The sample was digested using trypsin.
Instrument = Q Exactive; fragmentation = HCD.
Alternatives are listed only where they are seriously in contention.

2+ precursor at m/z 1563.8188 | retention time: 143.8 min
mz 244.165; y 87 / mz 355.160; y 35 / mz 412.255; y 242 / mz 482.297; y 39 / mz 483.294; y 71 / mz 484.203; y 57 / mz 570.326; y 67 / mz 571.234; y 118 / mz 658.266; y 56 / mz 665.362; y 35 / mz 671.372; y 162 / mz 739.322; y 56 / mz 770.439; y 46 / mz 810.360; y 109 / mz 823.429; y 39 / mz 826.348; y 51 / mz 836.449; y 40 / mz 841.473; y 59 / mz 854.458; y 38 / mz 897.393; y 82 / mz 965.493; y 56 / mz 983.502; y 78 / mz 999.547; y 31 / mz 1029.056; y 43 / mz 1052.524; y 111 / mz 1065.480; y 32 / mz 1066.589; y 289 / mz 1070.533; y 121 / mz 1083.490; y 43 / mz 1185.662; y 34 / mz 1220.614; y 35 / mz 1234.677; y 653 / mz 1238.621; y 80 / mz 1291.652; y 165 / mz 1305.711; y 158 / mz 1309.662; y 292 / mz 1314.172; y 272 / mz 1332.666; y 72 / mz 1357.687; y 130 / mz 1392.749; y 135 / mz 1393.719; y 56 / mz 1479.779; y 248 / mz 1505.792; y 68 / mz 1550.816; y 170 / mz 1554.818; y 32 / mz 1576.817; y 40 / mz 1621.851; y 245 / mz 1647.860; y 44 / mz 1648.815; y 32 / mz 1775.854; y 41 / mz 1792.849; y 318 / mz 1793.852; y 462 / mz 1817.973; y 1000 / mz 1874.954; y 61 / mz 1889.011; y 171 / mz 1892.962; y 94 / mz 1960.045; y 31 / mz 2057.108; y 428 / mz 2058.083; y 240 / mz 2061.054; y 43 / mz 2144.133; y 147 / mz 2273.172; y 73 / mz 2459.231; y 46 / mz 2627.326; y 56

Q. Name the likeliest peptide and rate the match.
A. ILSVSPAGEESPAAPVAASSAPAPQAVTSAPAPK - 99%

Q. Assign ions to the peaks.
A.
y2	244.17
internal-PAGE	355.16
y4	412.26
b5-H2O	482.30
y5	483.29
internal-PAGEE	484.20
y6	570.33
internal-PAGEES	571.23
y7	671.37
y8	770.44
b9-H2O	836.45
y9	841.47
b9	854.46
b10-H2O	965.49
b10	983.50
y23^2	1029.06
b11-H2O	1052.52
y11	1066.59
b11	1070.53
b13-H2O	1220.61
y13	1234.68
b13	1238.62
b14-H2O	1291.65
y14	1305.71
b14	1309.66
y29^2	1314.17
y30^2	1357.69
y15	1392.75
y16	1479.78
b16	1505.79
y17	1550.82
prec-H2O^2	1554.82
b17	1576.82
y18	1621.85
b18	1647.86
y20	1817.97
b21-H2O	1874.95
y21	1889.01
b21	1892.96
y22	1960.05
y23	2057.11
b23	2061.05
y24	2144.13
y25	2273.17
y27	2459.23
y29	2627.33

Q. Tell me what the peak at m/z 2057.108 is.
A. m/z 2057.108 is due to y23, that is, the last 23 residues (PAAPVAASSAPAPQAVTSAPAPK), charge 1+.